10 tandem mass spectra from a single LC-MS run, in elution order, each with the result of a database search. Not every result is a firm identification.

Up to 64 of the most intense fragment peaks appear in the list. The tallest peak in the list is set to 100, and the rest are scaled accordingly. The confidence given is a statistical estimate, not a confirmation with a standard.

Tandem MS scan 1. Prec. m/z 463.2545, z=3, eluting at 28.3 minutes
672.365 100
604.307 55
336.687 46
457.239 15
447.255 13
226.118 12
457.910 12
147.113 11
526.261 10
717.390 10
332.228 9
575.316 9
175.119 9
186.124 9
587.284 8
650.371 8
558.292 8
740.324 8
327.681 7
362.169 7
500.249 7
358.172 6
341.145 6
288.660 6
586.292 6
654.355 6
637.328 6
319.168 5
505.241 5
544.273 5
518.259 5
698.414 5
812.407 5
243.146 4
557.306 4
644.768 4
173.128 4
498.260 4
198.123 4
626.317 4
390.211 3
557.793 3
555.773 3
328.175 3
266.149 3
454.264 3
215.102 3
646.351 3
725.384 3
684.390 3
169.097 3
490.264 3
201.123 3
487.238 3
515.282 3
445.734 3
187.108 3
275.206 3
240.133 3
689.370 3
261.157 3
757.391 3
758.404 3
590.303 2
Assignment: none found

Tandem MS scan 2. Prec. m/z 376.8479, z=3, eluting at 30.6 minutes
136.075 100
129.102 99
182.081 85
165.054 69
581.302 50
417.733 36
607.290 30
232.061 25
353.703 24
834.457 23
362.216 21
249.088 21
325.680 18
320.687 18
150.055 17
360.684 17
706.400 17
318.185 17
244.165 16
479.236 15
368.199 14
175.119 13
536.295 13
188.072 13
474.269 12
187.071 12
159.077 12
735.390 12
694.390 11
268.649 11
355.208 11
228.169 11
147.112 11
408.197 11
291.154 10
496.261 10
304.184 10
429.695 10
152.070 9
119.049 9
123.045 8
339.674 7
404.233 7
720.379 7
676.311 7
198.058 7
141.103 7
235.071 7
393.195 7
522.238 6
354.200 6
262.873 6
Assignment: none found

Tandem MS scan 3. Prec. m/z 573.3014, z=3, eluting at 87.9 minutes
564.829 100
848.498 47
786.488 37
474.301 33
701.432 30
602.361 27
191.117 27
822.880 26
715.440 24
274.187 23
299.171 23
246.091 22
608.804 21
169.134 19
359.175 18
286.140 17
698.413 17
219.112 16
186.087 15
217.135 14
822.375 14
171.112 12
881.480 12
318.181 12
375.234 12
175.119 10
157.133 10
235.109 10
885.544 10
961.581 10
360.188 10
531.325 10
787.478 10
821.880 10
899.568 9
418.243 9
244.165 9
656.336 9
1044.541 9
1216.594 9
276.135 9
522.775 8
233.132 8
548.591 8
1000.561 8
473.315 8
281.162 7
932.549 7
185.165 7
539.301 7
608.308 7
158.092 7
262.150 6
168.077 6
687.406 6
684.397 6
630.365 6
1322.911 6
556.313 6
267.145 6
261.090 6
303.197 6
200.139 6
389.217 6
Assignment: unassigned

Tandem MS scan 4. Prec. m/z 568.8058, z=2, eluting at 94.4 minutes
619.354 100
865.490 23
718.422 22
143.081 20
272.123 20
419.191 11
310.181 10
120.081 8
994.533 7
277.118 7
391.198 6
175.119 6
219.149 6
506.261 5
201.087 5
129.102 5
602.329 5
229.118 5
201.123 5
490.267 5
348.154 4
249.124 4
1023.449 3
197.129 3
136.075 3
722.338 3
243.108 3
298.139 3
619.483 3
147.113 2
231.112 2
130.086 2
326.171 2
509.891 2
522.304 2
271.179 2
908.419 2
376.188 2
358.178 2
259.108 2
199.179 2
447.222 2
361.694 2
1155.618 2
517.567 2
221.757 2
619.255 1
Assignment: unknown

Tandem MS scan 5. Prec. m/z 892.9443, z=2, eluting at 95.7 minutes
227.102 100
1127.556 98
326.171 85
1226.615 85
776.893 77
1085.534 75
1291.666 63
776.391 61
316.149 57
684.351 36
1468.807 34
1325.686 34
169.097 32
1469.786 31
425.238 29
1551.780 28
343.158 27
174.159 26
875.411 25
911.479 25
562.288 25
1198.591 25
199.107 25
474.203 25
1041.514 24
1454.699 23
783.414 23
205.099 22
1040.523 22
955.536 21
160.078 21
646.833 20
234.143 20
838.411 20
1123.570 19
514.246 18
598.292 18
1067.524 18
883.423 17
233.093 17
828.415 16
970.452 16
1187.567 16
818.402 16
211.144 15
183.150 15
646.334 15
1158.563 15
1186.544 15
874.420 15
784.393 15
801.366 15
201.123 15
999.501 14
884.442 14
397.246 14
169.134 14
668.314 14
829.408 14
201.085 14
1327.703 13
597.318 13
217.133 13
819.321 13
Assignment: unidentified

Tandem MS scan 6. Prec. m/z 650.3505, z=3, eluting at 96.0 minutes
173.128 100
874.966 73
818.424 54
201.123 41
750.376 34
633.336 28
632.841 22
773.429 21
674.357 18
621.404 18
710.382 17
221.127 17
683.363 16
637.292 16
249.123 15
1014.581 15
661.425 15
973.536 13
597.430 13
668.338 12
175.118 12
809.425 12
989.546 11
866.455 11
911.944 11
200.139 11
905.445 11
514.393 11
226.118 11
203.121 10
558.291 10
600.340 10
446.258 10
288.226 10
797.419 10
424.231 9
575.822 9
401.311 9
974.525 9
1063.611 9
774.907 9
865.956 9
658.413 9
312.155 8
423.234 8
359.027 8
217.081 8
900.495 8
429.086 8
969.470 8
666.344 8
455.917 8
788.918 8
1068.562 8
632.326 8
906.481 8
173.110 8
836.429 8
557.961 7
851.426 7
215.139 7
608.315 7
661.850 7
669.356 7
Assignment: SIISETSNKIDTEIASLK
Confidence: 85%
Precursor error: -3.5 ppm; Backbone bonds with an ion: 5 of 17
Fragment annotation:
m/z 173.13: a2
m/z 874.97: y16²⁺
m/z 818.42: y15²⁺
m/z 201.12: b2
m/z 710.38: y13²⁺
m/z 809.43: y15-H2O²⁺
m/z 989.55: y9
m/z 866.46: y16-NH3²⁺
m/z 774.91: y14²⁺
m/z 865.96: y16-H2O²⁺
m/z 836.43: b16-H2O²⁺
Looks chimeric with: AEEGHLIPQSLDLVGLEK (3+, m/z 650.02): y4 446.26, b6 637.29, y6 658.41, b7 750.38

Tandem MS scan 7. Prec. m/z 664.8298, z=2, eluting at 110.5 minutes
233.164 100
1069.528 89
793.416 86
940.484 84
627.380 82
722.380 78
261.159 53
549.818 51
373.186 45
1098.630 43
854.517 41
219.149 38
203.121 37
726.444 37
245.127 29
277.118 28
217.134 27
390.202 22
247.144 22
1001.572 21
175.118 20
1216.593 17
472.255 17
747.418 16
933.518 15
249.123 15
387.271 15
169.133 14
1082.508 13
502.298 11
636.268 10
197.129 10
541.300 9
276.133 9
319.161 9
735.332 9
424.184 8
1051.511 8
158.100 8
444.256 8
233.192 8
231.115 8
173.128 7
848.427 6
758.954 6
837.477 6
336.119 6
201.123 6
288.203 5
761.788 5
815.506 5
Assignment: no reliable match
A peptide near this m/z would explain some peaks: LFEFAGYDVLR (2+, m/z 665.34): y1 175.12, b2 261.16, y2 288.20, y3 387.27, b3 390.20, y4 502.30, y6 722.38, y7 793.42, y8 940.48, y9 1069.53, y10 1216.59

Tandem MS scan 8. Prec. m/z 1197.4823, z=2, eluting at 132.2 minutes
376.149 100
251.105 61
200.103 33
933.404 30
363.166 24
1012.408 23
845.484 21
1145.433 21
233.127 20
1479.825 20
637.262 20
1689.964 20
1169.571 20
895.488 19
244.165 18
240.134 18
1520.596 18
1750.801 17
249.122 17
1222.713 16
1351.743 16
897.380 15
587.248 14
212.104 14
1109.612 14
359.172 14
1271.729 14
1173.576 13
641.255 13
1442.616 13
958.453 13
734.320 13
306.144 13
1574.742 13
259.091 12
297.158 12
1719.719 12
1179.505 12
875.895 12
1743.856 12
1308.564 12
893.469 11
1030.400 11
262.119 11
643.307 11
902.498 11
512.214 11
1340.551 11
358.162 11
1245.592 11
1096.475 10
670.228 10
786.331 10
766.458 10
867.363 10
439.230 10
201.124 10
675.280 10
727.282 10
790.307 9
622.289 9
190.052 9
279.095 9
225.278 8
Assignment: no reliable match

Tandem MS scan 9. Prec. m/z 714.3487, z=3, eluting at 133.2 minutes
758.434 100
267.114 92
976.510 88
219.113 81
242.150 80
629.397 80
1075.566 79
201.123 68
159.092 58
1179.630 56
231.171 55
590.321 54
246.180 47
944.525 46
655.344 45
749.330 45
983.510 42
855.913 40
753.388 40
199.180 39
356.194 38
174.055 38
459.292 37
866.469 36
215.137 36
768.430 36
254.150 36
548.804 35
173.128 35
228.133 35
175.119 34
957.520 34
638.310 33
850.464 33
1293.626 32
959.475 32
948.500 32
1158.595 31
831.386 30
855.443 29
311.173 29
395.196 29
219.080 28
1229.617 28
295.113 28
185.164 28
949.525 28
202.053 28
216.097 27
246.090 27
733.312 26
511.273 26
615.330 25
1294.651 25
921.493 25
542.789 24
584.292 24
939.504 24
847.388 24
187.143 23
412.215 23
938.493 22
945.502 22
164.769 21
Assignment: no peptide assigned

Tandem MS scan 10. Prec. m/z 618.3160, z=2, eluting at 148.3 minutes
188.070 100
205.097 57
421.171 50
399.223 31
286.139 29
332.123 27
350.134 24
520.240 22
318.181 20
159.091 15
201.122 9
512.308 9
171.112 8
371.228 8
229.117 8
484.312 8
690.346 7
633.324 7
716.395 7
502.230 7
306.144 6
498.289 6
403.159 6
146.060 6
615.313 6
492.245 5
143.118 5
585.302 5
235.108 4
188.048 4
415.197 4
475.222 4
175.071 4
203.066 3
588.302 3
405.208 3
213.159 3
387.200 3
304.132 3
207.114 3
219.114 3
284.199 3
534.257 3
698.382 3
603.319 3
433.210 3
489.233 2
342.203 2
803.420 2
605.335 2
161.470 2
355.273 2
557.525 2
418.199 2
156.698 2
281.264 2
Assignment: [+42.0106]-VSGTFPIESTR
Confidence: 35%
Fragment annotation:
m/z 286.14: b3
m/z 201.12: a2
m/z 229.12: b2
m/z 492.25: y4
m/z 475.22: y4-NH3
m/z 588.30: y5-NH3
m/z 534.26: b5
m/z 605.34: y5

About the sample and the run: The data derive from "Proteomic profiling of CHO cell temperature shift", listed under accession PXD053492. Organism: Cricetulus griseus. Recorded for this sample: strain: CHO-K1 (monoclonal antibody producing); material: cells; medium: SFM-II; treatment: temperature shift to 31 °C. Protease used: trypsin. Acquisition details: instrument Orbitrap Eclipse, fragmentation HCD.